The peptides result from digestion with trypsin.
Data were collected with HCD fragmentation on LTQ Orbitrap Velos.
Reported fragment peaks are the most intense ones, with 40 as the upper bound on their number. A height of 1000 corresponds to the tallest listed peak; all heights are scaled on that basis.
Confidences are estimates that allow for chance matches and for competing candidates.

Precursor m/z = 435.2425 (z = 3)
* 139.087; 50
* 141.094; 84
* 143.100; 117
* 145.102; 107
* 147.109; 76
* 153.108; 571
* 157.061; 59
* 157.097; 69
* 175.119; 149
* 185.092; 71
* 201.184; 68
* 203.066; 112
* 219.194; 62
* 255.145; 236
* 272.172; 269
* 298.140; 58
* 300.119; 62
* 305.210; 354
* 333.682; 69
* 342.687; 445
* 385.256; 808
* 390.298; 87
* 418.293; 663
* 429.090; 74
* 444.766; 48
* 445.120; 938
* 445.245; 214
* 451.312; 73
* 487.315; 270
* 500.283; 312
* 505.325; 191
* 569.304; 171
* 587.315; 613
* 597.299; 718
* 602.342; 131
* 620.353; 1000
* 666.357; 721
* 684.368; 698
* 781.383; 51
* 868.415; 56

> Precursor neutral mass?
Evaluating 3 × (m/z − 1.00728) gives 1302.706 Da.

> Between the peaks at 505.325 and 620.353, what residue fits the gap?
The distance between the peaks is 115.028, which fits the residue mass of aspartate (D), 115.027.

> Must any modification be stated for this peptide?
Yes. Mods: an iTRAQ 8-plex tag on the N-terminus.

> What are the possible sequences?
[iTRAQ8plex]-LSDPSDLPR (0.99)

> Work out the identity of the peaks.
620.35 (b3), 385.26 (y3), 666.36 (y6-H2O), 684.37 (y6), 418.29 (b1), 587.32 (y5), 342.69 (y6 2+), 305.21 (intact tag), 500.28 (y4), 487.32 (b2-H2O), 272.17 (y2), 255.15 (y2-NH3), 505.33 (b2), 569.30 (y5-H2O), 175.12 (y1), 602.34 (b3-H2O), 203.07 (internal-SD), 390.30 (a1), 185.09 (internal-PS), 333.68 (y6-H2O 2+), 157.10 (internal-PS-CO), 300.12 (internal-SDP), 868.42 (y8-H2O), 781.38 (y7-H2O)

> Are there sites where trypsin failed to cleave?
There are none.

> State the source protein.
Exocyst complex component 5 (Exoc5, P97878, Rattus norvegicus), residues 433 to 441.

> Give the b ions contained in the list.
b1, b2 and b3.

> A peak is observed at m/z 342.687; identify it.
Ion y6 2+ is the peak at m/z 342.687: the last 6 residues (PSDLPR), charge 2+.